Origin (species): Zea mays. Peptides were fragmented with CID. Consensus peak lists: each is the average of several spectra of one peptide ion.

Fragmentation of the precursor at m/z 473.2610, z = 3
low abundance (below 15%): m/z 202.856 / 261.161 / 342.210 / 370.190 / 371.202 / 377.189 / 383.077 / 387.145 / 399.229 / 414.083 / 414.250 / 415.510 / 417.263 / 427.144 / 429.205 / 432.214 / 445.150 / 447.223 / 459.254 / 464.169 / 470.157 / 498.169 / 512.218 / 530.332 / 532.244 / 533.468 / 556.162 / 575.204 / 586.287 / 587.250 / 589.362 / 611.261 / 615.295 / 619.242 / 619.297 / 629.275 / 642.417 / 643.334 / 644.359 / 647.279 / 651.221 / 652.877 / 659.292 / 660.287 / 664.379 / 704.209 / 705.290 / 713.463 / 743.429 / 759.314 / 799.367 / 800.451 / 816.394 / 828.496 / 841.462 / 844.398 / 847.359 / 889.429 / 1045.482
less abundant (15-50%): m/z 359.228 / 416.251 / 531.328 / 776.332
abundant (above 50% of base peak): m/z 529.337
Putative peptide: LFEAEDAILGALR - 99%
Share of listed intensity explained: 45%
Annotated peaks: 529.337 [y5], 776.332 [b7], 416.251 [y4], 359.228 [y3], 642.417 [y6], 387.145 [int(AEDA)], 399.229 [y4-NH3], 530.332 [y5 isotope], 705.290 [b6], 342.210 [y3-NH3], 261.161 [b2], 828.496 [y8], 445.150 [int(EAED)], 713.463 [y7], 889.429 [b8]